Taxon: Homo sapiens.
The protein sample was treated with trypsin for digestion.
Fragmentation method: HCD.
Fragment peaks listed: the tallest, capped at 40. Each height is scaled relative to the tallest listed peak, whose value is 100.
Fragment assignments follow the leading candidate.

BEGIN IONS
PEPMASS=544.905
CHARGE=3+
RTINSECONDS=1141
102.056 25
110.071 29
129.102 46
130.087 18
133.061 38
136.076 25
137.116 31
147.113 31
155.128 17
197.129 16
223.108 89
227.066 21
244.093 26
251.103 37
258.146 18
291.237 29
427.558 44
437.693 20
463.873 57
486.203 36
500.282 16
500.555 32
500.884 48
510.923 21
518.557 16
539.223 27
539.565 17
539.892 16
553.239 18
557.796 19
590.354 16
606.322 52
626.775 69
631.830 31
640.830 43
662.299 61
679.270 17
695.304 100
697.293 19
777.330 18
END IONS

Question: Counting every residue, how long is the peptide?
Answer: Peptide length = 13 residues.

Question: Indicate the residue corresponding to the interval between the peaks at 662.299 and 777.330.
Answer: That is a gap of 115.031, so it matches asparagine (N) with deamidation (residue mass 115.027).

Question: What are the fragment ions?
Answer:
y1 +K 147.11
y5 662.30
y6 +N[+0.9840] 777.33
y9²⁺ +RGD 553.24
y10²⁺ +F 626.78
y11²⁺ +H 695.30
y11³⁺ 463.87
b2 +DQ 244.09
b8²⁺ 486.20
b11²⁺ +EEQ 679.27
y1-H2O 129.10
y1-NH3 130.09
y2-H2O 258.15
b2-NH3 227.07
prec-NH3³⁺ 539.22
E immonium 102.06
H immonium 110.07

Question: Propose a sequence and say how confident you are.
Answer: DQHFRGDN[+0.9840]EEQEK - secure